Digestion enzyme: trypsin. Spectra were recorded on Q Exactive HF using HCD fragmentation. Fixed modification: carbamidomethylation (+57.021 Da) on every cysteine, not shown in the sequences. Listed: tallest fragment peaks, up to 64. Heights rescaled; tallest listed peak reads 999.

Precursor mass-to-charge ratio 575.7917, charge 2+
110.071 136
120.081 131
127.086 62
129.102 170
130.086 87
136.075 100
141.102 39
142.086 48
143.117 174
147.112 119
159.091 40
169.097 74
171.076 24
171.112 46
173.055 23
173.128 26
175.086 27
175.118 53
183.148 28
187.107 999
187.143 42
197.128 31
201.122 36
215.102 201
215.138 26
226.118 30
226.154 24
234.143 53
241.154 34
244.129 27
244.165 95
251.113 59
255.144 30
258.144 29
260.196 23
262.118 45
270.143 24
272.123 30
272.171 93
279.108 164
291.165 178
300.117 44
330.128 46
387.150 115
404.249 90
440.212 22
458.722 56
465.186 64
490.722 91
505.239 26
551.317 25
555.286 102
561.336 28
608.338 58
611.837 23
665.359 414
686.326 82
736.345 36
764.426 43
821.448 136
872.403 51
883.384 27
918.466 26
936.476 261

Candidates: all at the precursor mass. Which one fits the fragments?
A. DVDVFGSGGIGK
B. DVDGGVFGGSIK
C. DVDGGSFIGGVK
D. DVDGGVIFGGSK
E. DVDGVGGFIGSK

E fits best.

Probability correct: 0.99
Interpreted peaks:
187.11 a(2)
665.36 y(7)
936.48 y(10)
215.10 b(2)
291.17 y(3)
143.12 int. IG-CO
129.10 y(1)-H2O
821.45 y(9)
120.08 immonium F
147.11 y(1)
387.15 b(4)
404.25 y(4)
130.09 y(1)-NH3
608.34 y(6)
234.14 y(2)
330.13 b(3)
171.11 int. IG
262.12 int. GGF
764.43 y(8)
272.12 int. VDG
258.14 int. IGS
918.47 y(10)-H2O
551.32 y(5)
173.06 int. DG